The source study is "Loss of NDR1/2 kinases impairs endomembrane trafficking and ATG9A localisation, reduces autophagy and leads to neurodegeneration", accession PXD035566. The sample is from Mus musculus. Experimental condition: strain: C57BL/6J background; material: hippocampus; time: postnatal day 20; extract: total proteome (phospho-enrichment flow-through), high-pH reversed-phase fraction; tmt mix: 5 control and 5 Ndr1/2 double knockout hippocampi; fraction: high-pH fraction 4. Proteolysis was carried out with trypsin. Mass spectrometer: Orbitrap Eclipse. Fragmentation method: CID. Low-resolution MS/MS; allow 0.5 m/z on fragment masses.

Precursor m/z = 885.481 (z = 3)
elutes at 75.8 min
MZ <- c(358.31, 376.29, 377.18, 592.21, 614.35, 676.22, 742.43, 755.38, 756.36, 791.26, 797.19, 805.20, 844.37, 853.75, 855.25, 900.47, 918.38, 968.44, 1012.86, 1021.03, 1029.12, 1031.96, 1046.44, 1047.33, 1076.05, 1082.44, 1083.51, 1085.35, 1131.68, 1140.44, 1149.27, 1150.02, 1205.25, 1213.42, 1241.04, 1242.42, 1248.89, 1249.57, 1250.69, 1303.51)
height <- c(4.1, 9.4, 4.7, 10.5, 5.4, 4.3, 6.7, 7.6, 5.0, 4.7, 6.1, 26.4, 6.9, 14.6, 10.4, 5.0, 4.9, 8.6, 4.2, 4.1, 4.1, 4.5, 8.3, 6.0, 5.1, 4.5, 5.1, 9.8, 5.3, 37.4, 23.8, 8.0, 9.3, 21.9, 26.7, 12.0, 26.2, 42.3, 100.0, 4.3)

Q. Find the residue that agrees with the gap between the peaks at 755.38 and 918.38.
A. Difference 163.00, in line with tyrosine (Y) (residue mass 163.06).

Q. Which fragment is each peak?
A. 376.29: y1+, 592.21: y3+, 755.38: y4+, 918.38: y5+, 1046.44: y6+, 1303.51: y8+, 1021.03: y14++, 1085.35: y15++, 1149.27: y16++, 614.35: b3+, 742.43: b4+, 855.25: b5+, 968.44: b6+, 1082.44: b7+, 676.22: b9++, 805.20: b11++, 1031.96: b14++, 1140.44: b16++, 1047.33: y6+ M+1

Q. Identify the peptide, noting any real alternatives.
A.
* (+229.16)-QQQQLLNLRQEQYYSEK(+229.16)	confident